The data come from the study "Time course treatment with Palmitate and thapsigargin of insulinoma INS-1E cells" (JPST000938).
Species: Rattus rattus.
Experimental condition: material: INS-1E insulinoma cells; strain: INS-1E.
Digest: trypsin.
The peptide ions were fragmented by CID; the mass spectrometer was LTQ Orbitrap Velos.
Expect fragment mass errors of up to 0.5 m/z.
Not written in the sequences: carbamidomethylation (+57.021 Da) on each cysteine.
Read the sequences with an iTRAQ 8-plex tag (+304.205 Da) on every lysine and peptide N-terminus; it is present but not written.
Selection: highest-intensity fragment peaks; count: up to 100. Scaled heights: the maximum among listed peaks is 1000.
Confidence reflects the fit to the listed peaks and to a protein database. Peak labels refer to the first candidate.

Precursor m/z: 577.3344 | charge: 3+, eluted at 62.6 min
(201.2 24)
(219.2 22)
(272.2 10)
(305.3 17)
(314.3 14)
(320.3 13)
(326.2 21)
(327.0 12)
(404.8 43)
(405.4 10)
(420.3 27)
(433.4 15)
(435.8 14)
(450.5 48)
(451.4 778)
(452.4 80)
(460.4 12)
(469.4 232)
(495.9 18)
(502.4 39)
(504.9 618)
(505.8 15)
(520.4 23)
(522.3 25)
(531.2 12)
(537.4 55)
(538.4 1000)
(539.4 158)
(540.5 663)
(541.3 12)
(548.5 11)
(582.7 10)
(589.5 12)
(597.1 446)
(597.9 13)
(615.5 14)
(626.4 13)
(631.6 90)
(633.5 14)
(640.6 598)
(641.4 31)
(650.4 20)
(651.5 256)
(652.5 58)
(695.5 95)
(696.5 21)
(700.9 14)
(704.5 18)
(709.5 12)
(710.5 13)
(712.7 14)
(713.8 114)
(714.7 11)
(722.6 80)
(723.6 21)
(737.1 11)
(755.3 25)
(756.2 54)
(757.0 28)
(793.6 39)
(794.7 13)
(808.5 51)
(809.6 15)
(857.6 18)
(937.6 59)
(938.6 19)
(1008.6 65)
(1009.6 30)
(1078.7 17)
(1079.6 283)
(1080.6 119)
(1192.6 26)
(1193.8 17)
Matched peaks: y2 (538.4), y1 (451.4), b7^2 (540.5), b6^2 (504.9), b9^2 (640.6), b8^2 (597.1), b7 (1079.6), y3 (651.5), b5^2 (469.4), b7 iso1 (1080.6), b3 (695.5), b9-H2O^2 (631.6), y4 (722.6), y1 iso1 (452.4), b6 (1008.6), b5 (937.6), y3 iso1 (652.5), b4 (808.5), y5 (793.6), b6 iso1 (1009.6), b1 (420.3), b8 (1192.6), y2-H2O (520.4), y4 iso1 (723.6), b3 iso1 (696.5), b5 iso1 (938.6), b8 iso1 (1193.8), b4 iso1 (809.6), y5 iso1 (794.7)
First choice: DFQIEAAISK (99%)
Modified residues: only the fixed ones; Chemical formula: C64[13C]14H128N18[15N]2O23; Calculated monoisotopic mass: 1728.9872 Da; Precursor error: -3.3 ppm; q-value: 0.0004; Residues whose order the peaks leave open: F2-Q3